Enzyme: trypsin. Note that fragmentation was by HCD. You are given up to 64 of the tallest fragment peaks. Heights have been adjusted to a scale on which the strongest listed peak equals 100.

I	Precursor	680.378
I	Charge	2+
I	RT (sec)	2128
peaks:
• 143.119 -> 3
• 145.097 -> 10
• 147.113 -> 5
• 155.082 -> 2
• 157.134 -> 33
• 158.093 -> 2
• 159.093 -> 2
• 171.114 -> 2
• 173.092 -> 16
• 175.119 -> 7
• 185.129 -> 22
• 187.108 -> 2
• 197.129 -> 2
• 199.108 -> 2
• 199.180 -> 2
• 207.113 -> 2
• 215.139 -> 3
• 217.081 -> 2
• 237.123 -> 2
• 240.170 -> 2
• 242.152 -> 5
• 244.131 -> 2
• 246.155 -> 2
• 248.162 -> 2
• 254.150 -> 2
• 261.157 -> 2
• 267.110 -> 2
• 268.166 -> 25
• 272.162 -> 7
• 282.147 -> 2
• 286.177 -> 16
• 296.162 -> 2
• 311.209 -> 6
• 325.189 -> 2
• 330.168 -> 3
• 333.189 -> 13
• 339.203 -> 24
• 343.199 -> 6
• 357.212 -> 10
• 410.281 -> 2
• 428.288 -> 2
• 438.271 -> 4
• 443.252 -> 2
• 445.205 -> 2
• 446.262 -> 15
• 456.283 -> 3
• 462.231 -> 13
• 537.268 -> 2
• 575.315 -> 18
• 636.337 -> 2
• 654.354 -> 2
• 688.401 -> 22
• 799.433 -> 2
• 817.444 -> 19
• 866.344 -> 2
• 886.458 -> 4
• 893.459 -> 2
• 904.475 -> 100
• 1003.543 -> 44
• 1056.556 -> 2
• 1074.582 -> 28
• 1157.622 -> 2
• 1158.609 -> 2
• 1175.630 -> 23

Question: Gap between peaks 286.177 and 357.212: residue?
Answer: Taking the difference yields 71.035, in agreement with alanine (A), residue mass 71.037.

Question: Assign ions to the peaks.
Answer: y1 175.119 | y2 246.155 | y3 333.189 | y4 462.231 | y5 575.315 | y6 688.401 | y7 817.444 | y8 904.475 | y9 1003.543 | y10 1074.582 | y11 1175.630 | b2 185.129 | b3 286.177 | b4 357.212 | b5 456.283 | y1-NH3 158.093 | y4-NH3 445.205 | y7-H2O 799.433 | y8-H2O 886.458 | y11-H2O 1157.622 | y11-NH3 1158.609 | b3-H2O 268.166 | b4-H2O 339.203 | b5-H2O 438.271 | a2 157.134 | a5 428.288 | int(AV-CO) 143.119 | int(TA-CO) 145.097 | int(TA-H2O) 155.082 | int(AV) 171.114 | int(TA) 173.092 | int(VS) 187.108 | int(LT-H2O) 197.129 | int(LT) 215.139 | int(SE) 217.081 | int(TAV-H2O) 254.150 | int(TAV) 272.162 | int(SEL) 330.168 | int(SELI) 443.252

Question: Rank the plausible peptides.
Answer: ALTAVSELIESAR - 99%

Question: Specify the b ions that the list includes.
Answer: b2, b3, b4 and b5.

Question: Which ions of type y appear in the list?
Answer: y1, y2, y3, y4, y5, y6, y7, y8, y9, y10 and y11.